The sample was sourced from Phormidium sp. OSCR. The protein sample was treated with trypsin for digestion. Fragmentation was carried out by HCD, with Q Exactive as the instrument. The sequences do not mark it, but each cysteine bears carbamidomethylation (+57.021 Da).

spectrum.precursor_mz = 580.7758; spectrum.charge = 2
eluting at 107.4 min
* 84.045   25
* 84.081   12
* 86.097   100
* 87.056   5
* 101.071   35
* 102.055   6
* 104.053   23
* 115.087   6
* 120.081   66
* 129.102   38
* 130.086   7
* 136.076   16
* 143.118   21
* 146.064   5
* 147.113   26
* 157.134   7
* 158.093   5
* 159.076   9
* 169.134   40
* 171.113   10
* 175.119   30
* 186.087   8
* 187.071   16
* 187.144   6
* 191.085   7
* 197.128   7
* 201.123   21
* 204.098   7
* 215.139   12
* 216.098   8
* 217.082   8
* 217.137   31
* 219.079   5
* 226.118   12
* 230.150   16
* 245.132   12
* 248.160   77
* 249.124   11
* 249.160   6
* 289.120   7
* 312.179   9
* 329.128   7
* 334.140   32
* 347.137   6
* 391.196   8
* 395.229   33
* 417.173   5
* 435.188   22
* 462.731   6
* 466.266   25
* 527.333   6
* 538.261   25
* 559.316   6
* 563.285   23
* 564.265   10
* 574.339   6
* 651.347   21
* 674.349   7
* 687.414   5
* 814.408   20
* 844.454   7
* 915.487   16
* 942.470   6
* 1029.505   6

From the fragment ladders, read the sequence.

The neutral mass is 1159.537 Da for the 2+ precursor at m/z 580.7758.

The y ladder begins at 19.018 (water plus a proton) and is read from the C-terminus:
y1 175.119: +156.101 = R
y3 391.196: +216.077 = a gap that may be D + T, or E + S (this step gives no order)
y4 538.261: +147.065 = F
y5 651.347: +113.086 = L/I
y6 814.408: +163.061 = Y
y7 942.470: +128.062 = Q
y8 1029.505: +87.035 = S
The last y ion falls 131.04 short of MH+, which corresponds to M

The b series is read from the N-terminus and starts from a proton (1.007):
b2 219.079: +218.072 = a gap that may be A + M(+15.99), or M + S (this step gives no order)
b3 347.137: +128.058 = Q

Sequence with mass gaps: MSQYLF(216.077 Da)R. Mass does not tell L from I, so L stands for either.

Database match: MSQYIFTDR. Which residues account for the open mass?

216.077 = TD (calculated 216.075)
Whole peptide: calculated 1159.533 Da, measured 1159.537.

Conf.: 99%
Matched peaks: Q-NH3 immonium at 84.05; L/I immonium at 86.10; Q immonium at 101.07; M immonium at 104.05; F immonium at 120.08; Y immonium at 136.08; y1-NH3 at 158.09; y1 at 175.12; a2 at 191.09; b2 at 219.08; b3-H2O at 329.13; b3 at 347.14; y3 at 391.20; y7-H2O^2 at 462.73; y4 at 538.26; y5 at 651.35; y6 at 814.41; y7 at 942.47; y8 at 1029.51